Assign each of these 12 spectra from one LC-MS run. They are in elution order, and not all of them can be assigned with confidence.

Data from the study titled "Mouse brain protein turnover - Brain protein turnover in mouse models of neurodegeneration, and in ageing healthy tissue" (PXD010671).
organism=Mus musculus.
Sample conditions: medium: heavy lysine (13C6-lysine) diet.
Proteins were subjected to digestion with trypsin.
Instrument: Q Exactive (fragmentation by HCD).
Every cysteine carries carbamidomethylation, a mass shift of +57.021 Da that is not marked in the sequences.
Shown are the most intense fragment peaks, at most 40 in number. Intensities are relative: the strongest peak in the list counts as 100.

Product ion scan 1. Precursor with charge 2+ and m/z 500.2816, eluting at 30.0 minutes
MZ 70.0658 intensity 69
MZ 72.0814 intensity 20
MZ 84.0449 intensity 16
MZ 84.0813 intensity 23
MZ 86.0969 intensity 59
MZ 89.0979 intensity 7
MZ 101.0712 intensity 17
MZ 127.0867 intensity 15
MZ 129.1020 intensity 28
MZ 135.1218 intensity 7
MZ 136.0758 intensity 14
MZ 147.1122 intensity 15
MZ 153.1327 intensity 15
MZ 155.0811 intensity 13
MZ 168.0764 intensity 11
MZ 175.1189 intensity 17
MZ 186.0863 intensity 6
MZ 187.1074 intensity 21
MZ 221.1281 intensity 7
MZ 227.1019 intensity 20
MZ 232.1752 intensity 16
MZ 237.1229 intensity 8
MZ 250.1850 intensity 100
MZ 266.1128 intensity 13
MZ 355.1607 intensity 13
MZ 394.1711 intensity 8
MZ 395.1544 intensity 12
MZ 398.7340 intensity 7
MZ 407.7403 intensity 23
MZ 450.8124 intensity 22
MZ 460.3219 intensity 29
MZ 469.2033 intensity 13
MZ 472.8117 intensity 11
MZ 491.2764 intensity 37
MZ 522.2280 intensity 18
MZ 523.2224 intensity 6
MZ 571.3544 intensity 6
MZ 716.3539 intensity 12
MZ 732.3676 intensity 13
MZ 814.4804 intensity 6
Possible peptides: {"QGPEQPLPK[Label:13C(6)]": "99%"}
Molecular formula: C38[13C]6H72N12O14
From protein: Tectonin beta-propeller repeat-containing protein 1 (Tecpr1, Q80VP0)
Precursor neutral mass: 998.549 Da
Residues whose order the peaks leave open: Q1-G2, P3-Q5, P6-L7
Peak assignments: [(70.0658, "imm. P"), (84.0449, "imm. E-H2O"), (86.0969, "imm. L/I"), (101.0712, "a1"), (127.0867, "GP-CO internal"), (135.1218, "y1-H2O"), (153.1327, "y1"), (155.0811, "GP internal"), (168.0764, "b2-H2O"), (186.0863, "b2"), (227.1019, "PE internal"), (232.1752, "y2-H2O"), (250.1850, "y2"), (266.1128, "b3-NH3"), (355.1607, "PEQ internal"), (394.1711, "b4-H2O"), (395.1544, "b4-NH3"), (398.7340, "y7-H2O(2+)"), (407.7403, "y7(2+)"), (460.3219, "y4"), (491.2764, "precursor-H2O(2+)"), (522.2280, "b5-H2O"), (571.3544, "y5-NH3"), (732.3676, "b7-H2O"), (814.4804, "y7")]

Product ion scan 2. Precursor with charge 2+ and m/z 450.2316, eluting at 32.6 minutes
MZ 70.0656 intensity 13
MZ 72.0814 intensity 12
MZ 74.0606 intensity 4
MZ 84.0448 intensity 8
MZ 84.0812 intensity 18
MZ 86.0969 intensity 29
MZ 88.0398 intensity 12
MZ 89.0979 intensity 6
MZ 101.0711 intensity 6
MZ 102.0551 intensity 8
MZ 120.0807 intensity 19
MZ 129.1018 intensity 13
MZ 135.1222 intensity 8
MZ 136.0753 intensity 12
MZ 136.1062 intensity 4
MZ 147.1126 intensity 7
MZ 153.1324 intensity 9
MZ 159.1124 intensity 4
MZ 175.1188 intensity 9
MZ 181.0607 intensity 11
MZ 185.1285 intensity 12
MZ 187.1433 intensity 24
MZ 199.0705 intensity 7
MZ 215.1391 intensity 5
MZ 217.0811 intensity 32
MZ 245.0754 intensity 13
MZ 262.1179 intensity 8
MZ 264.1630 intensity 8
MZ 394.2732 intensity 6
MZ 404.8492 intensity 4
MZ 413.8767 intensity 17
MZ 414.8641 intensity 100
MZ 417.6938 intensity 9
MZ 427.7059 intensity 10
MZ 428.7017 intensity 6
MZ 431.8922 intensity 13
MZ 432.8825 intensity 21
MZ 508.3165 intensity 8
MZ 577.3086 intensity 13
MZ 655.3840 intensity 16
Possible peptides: {"DEFNLQK[Label:13C(6)]": "80%", "other": "20%"}
Precursor neutral mass: 898.449 Da
Peak assignments: [(84.0448, "imm. E-H2O"), (86.0969, "imm. L/I"), (88.0398, "a1"), (101.0711, "imm. Q"), (102.0551, "imm. E"), (120.0807, "imm. F"), (135.1222, "y1-H2O"), (136.1062, "y1-NH3"), (153.1324, "y1"), (217.0811, "a2"), (245.0754, "b2"), (264.1630, "y2-NH3"), (394.2732, "y3"), (508.3165, "y4"), (655.3840, "y5")]

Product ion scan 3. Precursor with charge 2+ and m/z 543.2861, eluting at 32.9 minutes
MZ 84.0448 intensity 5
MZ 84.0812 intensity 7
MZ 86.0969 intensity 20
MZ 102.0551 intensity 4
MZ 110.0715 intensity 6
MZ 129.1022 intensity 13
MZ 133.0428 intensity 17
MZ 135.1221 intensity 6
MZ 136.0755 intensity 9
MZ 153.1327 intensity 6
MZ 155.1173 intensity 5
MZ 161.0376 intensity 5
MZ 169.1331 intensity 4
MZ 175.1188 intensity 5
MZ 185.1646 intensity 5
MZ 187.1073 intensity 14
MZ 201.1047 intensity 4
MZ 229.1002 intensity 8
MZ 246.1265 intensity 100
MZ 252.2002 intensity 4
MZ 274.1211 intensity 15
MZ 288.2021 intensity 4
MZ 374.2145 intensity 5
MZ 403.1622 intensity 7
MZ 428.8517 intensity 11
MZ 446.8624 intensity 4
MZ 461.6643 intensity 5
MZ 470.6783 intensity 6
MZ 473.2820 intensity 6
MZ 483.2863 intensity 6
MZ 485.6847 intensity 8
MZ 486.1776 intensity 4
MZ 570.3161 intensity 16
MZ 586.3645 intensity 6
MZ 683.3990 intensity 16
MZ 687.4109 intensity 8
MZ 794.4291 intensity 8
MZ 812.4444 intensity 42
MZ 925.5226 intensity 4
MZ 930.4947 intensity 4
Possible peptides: {"CIELSSGSVK[Label:13C(6)]": "99%"}
Molecular formula: C38[13C]6H78N12O17S
From protein: Sodium/potassium-transporting ATPase subunit alpha-3 (Atp1a3, Q6PIC6)
Precursor neutral mass: 1084.558 Da
Residues whose order the peaks leave open: S6-S8
Peak assignments: [(84.0448, "imm. E-H2O"), (86.0969, "imm. L/I"), (102.0551, "imm. E"), (133.0428, "a1"), (135.1221, "y1-H2O"), (153.1327, "y1"), (187.1073, "SV internal"), (246.1265, "a2"), (252.2002, "y2"), (274.1211, "b2"), (403.1622, "b3"), (483.2863, "y5"), (570.3161, "y6"), (683.3990, "y7"), (794.4291, "y8-H2O"), (812.4444, "y8"), (925.5226, "y9")]

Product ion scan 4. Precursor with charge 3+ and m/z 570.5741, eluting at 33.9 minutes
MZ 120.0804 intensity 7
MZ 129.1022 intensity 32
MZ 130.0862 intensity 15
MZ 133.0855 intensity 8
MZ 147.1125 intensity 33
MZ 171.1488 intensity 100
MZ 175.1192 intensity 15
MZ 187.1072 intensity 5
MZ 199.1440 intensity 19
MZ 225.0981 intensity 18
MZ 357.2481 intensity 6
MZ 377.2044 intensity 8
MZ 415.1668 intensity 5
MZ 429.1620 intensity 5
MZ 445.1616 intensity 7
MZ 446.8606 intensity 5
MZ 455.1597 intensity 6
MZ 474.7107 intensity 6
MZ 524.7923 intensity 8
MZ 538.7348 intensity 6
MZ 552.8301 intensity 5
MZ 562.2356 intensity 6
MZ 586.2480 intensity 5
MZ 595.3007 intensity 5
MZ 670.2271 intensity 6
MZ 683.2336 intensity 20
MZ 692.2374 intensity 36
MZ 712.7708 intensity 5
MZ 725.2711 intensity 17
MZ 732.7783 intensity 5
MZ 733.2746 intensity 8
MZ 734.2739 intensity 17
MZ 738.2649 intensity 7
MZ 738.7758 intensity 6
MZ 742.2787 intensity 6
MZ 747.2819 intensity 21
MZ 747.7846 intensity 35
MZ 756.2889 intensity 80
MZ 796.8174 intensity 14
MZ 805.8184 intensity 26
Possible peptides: {"VVSSTSEEEEAFTEK, carrying a calcium ion in place of two protons (+37.947 Da) at an undetermined site": "40%", "other": "60%"}
Precursor neutral mass: 1708.700 Da
Peak assignments: [(120.0804, "imm. F"), (129.1022, "y1-H2O"), (130.0862, "y1-NH3"), (147.1125, "y1"), (171.1488, "a2"), (187.1072, "VS internal"), (199.1440, "b2"), (377.2044, "y3"), (595.3007, "y5"), (712.7708, "y12(2+)"), (747.2819, "y13-H2O(2+)"), (747.7846, "y13-NH3(2+)"), (756.2889, "y13(2+)"), (796.8174, "y14-H2O(2+)"), (805.8184, "y14(2+)")]

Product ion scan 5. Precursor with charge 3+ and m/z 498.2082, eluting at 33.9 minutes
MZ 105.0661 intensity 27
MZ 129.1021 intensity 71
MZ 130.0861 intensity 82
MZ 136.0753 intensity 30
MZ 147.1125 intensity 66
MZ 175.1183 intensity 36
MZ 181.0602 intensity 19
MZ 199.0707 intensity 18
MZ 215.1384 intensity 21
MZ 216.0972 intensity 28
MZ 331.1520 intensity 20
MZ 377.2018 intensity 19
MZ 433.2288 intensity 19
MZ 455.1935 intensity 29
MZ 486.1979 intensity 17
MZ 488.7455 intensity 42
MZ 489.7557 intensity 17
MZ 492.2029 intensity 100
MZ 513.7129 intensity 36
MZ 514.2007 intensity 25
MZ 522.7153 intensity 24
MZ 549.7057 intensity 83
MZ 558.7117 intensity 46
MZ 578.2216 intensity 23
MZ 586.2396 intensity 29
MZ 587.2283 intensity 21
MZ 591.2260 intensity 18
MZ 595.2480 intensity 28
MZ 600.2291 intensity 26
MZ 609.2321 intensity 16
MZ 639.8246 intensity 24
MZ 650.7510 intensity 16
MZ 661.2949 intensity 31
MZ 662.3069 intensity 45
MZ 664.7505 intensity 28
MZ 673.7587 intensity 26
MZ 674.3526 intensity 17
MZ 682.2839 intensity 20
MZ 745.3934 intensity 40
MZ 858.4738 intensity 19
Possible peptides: {"ESSPFINSTDTEK with a calcium ion in place of two protons (+37.947 Da); the site is not settled": "40%", "other": "60%"}
Precursor neutral mass: 1491.603 Da
Peak assignments: [(129.1021, "y1-H2O"), (130.0861, "y1-NH3"), (147.1125, "y1"), (199.0707, "b2-H2O"), (377.2018, "y3"), (455.1935, "y12(3+)"), (492.2029, "precursor-H2O(3+)"), (586.2396, "y10-H2O(2+)"), (595.2480, "y10(2+)"), (682.2839, "y12(2+)")]

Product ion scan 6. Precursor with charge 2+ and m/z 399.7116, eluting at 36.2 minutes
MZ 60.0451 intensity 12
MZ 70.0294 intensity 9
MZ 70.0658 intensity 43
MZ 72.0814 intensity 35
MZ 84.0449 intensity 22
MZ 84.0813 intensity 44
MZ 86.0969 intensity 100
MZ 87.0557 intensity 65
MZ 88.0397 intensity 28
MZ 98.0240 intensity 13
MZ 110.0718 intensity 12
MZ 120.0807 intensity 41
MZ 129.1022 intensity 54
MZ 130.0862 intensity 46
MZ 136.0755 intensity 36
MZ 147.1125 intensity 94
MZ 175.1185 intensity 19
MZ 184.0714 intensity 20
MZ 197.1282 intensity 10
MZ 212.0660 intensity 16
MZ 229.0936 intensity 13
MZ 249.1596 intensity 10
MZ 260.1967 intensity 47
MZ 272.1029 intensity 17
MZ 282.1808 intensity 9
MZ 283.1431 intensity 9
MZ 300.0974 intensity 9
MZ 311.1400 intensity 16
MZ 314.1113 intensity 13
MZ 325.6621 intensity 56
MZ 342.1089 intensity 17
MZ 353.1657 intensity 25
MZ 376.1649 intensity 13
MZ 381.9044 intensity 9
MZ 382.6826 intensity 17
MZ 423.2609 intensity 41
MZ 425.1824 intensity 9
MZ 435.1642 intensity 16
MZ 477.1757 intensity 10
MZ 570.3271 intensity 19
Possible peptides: unknown
Precursor neutral mass: 797.409 Da

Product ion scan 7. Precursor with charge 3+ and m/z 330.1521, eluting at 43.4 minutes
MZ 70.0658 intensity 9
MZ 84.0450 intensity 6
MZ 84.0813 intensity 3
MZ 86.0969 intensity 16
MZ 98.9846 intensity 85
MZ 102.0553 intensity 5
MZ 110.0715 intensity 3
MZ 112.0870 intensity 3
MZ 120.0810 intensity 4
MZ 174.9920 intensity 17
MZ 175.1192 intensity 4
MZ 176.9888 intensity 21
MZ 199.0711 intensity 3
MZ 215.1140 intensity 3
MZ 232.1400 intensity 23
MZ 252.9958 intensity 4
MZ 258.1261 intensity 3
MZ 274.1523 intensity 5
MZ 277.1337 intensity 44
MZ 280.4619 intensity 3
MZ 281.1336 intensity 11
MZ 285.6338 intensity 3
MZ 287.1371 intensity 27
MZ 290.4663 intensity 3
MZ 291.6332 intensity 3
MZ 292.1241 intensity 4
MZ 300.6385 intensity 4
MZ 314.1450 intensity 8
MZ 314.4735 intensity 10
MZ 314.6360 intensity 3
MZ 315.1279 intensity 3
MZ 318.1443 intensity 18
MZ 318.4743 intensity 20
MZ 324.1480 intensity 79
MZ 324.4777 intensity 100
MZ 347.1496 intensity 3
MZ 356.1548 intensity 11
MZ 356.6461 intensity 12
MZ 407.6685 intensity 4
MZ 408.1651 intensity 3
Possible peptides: no reliable match
Precursor neutral mass: 987.434 Da

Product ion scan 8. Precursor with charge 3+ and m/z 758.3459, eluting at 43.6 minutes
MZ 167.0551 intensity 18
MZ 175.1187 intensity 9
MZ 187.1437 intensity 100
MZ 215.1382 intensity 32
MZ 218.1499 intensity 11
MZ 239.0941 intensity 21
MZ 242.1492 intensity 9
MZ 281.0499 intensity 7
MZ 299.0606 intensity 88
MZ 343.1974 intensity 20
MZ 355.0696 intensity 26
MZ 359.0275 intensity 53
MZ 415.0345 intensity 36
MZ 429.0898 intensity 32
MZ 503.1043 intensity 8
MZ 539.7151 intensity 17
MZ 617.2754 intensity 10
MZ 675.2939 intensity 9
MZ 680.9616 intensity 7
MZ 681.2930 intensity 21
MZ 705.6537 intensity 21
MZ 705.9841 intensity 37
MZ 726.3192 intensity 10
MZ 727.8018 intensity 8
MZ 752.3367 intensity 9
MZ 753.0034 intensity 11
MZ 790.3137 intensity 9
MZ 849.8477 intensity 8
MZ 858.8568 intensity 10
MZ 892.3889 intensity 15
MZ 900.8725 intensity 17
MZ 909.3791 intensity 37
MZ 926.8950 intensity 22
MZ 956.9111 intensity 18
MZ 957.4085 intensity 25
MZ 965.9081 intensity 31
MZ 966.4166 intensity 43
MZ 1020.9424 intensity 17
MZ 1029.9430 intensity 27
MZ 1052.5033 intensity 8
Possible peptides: {"TLQITHVSEADSGNYQCIAK + a potassium ion in place of a proton (+37.956 Da) (site open)": "40%", "other": "60%"}
Precursor neutral mass: 2272.016 Da
Peak assignments: [(187.1437, "a2"), (215.1382, "b2"), (218.1499, "y2"), (242.1492, "LQ internal"), (343.1974, "b3"), (617.2754, "b11(2+)"), (752.3367, "precursor-H2O(3+)"), (790.3137, "y14(2+)"), (849.8477, "y15-H2O(2+)"), (858.8568, "y15(2+)"), (900.8725, "y16-NH3(2+)"), (909.3791, "y16(2+)"), (956.9111, "y17-H2O(2+)"), (957.4085, "y17-NH3(2+)"), (965.9081, "y17(2+)"), (966.4166, "y17(2+) M+1"), (1020.9424, "y18-H2O(2+)"), (1029.9430, "y18(2+)")]

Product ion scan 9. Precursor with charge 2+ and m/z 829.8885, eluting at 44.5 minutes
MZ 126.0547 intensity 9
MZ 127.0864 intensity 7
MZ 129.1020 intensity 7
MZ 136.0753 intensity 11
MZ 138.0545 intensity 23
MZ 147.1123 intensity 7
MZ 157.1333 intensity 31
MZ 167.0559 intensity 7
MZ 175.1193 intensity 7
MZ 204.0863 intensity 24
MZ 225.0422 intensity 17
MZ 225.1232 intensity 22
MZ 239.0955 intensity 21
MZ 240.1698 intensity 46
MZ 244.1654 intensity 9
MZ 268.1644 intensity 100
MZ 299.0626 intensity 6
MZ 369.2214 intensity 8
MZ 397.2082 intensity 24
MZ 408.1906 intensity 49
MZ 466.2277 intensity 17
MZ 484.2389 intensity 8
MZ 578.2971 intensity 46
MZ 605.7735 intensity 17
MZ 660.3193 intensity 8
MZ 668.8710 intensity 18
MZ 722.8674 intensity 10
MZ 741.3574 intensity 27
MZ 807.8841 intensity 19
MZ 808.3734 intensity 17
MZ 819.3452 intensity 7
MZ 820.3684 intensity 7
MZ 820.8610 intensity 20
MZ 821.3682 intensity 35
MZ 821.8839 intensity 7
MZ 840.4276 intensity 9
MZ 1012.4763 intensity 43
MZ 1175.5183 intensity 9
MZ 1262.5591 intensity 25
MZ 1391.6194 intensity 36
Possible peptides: {"[Delta:H(2)C(2)]-IQESYGDVYGICTK": "85%", "other": "15%"}
From protein: Plasma membrane calcium-transporting ATPase 1 (Atp2b1, G5E829)
Precursor neutral mass: 1657.762 Da
Residues whose order the peaks leave open: I1-Q2, G6-D7, G10-I11, C12-T13
Peak assignments: [(129.1020, "y1-H2O"), (136.0753, "imm. Y"), (147.1123, "y1"), (240.1698, "a2"), (268.1644, "b2"), (397.2082, "b3"), (408.1906, "y3"), (466.2277, "b4-H2O"), (484.2389, "b4"), (578.2971, "y5"), (741.3574, "y6"), (819.3452, "b7"), (821.3682, "precursor-NH3(2+)"), (840.4276, "y7"), (1012.4763, "y9"), (1262.5591, "y11"), (1391.6194, "y12")]

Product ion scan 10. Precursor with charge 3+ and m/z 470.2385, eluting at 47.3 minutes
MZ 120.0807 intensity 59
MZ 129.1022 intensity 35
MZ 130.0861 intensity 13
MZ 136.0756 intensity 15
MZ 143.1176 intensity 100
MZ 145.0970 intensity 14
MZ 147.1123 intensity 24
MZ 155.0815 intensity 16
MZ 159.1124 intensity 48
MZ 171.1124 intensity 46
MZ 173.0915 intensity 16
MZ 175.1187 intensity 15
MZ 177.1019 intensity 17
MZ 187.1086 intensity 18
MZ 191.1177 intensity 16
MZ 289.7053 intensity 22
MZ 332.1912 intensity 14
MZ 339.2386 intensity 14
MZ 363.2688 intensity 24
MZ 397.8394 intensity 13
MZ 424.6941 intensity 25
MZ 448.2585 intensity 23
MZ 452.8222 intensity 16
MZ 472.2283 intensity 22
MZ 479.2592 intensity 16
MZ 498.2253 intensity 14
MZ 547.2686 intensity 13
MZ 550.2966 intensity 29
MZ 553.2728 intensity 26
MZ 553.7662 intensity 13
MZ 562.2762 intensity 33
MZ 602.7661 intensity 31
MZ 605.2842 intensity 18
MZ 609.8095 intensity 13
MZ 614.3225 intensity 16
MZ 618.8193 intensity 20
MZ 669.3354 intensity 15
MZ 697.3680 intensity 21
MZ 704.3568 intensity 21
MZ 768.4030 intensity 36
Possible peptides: {"ATLPSPDKLPGFK plus a calcium ion in place of two protons (+37.947 Da), site not determined": "90%"}
From protein: Ubiquitin-like modifier-activating enzyme 1 (Uba1, Q02053)
Precursor neutral mass: 1407.694 Da
Peak assignments: [(120.0807, "imm. F"), (129.1022, "y1-H2O"), (130.0861, "y1-NH3"), (145.0970, "a2"), (147.1123, "y1"), (155.0815, "b2-H2O"), (173.0915, "b2"), (339.2386, "KLP internal"), (424.6941, "b8(2+)"), (448.2585, "y4"), (472.2283, "b9-H2O(2+)"), (553.2728, "y10-H2O(2+)"), (553.7662, "y10-NH3(2+)"), (562.2762, "y10(2+)"), (609.8095, "y11-H2O(2+)"), (618.8193, "y11(2+)"), (669.3354, "y12(2+)")]

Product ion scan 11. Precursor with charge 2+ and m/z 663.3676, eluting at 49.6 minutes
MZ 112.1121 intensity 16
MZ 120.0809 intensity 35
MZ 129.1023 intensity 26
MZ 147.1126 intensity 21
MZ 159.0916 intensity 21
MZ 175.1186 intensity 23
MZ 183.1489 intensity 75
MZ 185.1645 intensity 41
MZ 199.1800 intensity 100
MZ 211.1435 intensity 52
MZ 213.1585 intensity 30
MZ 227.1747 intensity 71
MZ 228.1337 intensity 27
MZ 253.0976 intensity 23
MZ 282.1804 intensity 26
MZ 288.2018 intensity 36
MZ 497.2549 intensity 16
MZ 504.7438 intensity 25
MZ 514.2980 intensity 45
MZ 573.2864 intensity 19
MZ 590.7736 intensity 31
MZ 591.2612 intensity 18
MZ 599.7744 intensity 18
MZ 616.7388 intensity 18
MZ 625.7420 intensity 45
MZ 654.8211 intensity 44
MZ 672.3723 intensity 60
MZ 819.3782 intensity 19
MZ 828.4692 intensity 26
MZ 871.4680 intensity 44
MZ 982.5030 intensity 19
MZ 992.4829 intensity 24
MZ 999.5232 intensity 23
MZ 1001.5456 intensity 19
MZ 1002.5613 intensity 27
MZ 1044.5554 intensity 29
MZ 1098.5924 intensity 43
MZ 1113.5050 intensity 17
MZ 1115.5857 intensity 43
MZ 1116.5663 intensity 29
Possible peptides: {"[Delta:H(2)C(2)]-ALASEWKPEIR": "75%", "other": "25%"}
Precursor neutral mass: 1324.721 Da
Peak assignments: [(159.0916, "imm. W"), (175.1186, "y1"), (183.1489, "a2"), (211.1435, "b2"), (282.1804, "b3"), (288.2018, "y2"), (514.2980, "y4"), (828.4692, "y6"), (1044.5554, "y8"), (1115.5857, "y9")]

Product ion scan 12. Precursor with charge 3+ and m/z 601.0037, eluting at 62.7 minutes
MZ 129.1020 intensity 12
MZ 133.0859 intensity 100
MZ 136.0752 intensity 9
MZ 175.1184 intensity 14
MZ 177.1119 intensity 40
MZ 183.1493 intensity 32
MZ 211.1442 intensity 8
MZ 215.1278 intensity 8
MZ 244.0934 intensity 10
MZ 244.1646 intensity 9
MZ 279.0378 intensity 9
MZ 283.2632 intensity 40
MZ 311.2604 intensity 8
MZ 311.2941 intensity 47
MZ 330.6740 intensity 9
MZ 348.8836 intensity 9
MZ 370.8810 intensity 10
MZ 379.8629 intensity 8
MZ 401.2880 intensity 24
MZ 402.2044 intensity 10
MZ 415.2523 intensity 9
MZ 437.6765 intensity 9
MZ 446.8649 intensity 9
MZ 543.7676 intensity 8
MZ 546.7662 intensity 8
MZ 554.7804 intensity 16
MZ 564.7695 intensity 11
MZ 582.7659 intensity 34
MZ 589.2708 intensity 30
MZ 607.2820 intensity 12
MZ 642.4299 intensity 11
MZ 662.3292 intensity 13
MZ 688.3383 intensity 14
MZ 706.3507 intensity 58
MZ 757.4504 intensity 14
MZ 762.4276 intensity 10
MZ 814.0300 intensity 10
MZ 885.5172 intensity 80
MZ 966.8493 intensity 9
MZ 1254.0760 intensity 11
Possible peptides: {"[Delta:H(2)C(2)]-LDGHGTVPLGADQILLR": "65%", "other": "35%"}
Precursor neutral mass: 1799.989 Da
Peak assignments: [(175.1184, "y1"), (244.0934, "GAD internal"), (401.2880, "y3"), (402.2044, "b8(2+)"), (589.2708, "b6-H2O"), (607.2820, "b6"), (642.4299, "y5"), (688.3383, "b7-H2O"), (706.3507, "b7"), (757.4504, "y6"), (885.5172, "y8")]